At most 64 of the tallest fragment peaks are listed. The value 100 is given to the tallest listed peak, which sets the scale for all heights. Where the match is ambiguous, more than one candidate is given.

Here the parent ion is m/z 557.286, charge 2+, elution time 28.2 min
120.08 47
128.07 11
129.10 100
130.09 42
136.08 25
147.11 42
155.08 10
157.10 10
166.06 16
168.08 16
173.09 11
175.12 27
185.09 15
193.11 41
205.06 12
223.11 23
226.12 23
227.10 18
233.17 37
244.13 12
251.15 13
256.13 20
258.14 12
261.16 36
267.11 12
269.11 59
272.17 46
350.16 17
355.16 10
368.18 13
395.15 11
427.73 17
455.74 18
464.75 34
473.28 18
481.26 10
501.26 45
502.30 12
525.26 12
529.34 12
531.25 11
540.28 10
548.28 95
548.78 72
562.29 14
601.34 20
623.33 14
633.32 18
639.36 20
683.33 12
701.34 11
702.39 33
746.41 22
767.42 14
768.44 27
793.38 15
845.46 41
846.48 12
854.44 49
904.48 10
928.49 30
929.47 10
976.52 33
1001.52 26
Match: HMVLAATENK - near certain, 99%
Modified residues: none
Calculated monoisotopic mass: 1112.5648 Da
Explained intensity: 40%
Bonds covered: 8 of 9
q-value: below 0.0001
Fragment assignments: 147.11 y1; 261.16 y2; 562.29 y5; 633.32 y6; 746.41 y7; 845.46 y8; 976.52 y9; 269.11 b2; 368.18 b3; 481.26 b4; 623.33 b6; 129.10 y1-18; 130.09 y1-17; 244.13 y2-17; 350.16 b3-18; 548.28 precursor-18^2+; 548.78 precursor-17^2+

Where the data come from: The biological material was derived from Cricetulus griseus. Recorded for this sample: strain: CHO-K1 (monoclonal antibody producing); material: cells; medium: SFM-II; treatment: temperature shift to 31 °C. Proteolytic enzyme: trypsin. Peptides were fragmented with HCD and the spectra were recorded on Orbitrap Eclipse.